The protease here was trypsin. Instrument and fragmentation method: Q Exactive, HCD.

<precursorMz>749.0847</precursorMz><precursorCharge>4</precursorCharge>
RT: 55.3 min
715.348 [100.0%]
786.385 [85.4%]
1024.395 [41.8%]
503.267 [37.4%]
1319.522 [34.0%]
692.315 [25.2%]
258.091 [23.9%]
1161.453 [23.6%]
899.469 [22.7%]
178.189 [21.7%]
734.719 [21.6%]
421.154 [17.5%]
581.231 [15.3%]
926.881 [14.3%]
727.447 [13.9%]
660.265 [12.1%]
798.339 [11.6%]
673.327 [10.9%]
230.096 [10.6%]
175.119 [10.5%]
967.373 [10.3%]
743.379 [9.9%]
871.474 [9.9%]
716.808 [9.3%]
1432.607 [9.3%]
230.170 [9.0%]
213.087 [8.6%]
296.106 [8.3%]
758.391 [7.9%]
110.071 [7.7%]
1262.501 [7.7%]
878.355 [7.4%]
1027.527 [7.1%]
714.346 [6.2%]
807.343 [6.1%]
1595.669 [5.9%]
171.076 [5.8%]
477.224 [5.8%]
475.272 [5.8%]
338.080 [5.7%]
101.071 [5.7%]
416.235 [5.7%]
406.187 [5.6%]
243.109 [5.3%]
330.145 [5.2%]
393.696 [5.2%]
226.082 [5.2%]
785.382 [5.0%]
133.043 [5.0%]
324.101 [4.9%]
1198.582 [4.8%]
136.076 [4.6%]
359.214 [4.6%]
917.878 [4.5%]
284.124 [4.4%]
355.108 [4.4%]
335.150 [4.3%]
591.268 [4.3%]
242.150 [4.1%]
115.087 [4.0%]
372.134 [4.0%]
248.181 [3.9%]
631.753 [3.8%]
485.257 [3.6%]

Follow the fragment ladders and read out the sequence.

The 4+ precursor at m/z 749.0847 corresponds to a neutral mass of 2992.310 Da.

y fragments, read from the C-terminus, starting with one water and one proton (19.018):
y1 175.119: +156.101 = R
y2 335.150: +160.031 = C(+57.02)
y3 406.187: +71.037 = A
y4 477.224: +71.037 = A
y5 591.268: +114.044 = N
y6 692.315: +101.047 = T
y7 807.343: +115.028 = D
y8 967.373: +160.030 = C(+57.02)
y9 1024.395: +57.022 = G
y10 1161.453: +137.058 = H
y11 1262.501: +101.048 = T
y12 1319.522: +57.021 = G
y13 1432.607: +113.085 = L/I
y14 1595.669: +163.062 = Y
The gap from the last y ion to the whole peptide (MH+) is 1397.65, which corresponds to a gap (residues unknown)

b series, reading in from the N-terminus, initial value a proton (1.007):
b1 359.214: +358.207 = E with the terminal +229.16
b2 416.235: +57.021 = G
b3 503.267: +87.032 = S
b5 715.348: +212.081 = possibly D + P
b6 786.385: +71.037 = A
b7 899.469: +113.084 = L/I
b8 1027.527: +128.058 = Q

b 1027.527 plus y 1595.669 differs from the neutral mass plus two protons by 371.13 = a gap (residues unknown)

Reading, N- to C-terminus: (tmt)-EGS<gap 212.081>ALQ<gap 371.13>YLGTHGC(cam)DTNAAC(cam)R (unresolved stretches are given as masses). L is written for L/I.

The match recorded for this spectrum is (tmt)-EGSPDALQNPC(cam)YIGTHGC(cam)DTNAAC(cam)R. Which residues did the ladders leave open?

212.081 Da is PD, whose residues add up to 212.080.
371.13 Da is NPC(cam), whose residues add up to 371.126.
Whole peptide: calculated 2992.306 Da, measured 2992.310.

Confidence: confident, 99%
Fragment annotation: 101.07 (immonium Q) | 110.07 (immonium H) | 133.04 (immonium C(cam)) | 136.08 (immonium Y) | 175.12 (y_1) | 213.09 (internal PD) | 230.10 (internal PC(cam)-CO) | 230.17 (intact tag) | 242.15 (internal LQ) | 243.11 (internal QN) | 258.09 (internal PC(cam)) | 284.12 (internal PDA) | 296.11 (internal C(cam)Y-CO) | 324.10 (internal C(cam)Y) | 335.15 (y_2) | 359.21 (b_1) | 372.13 (internal NPC(cam)) | 406.19 (y_3) | 416.24 (b_2) | 421.15 (internal PC(cam)Y) | 475.27 (a_3) | 477.22 (y_4) | 485.26 (b_3-H2O) | 503.27 (b_3) | 581.23 (y_10++) | 591.27 (y_5) | 631.75 (y_11++) | 660.27 (y_12++) | 692.32 (y_6) | 715.35 (b_5) | 716.81 (y_13++) | 758.39 (a_6) | 786.39 (b_6) | 798.34 (y_14++) | 807.34 (y_7) | 871.47 (a_7) | 878.36 (y_15++) | 899.47 (b_7) | 917.88 (y_16-H2O++) | 926.88 (y_16++) | 967.37 (y_8) | 1024.40 (y_9) | 1027.53 (b_8) | 1161.45 (y_10) | 1262.50 (y_11) | 1319.52 (y_12) | 1432.61 (y_13) | 1595.67 (y_14)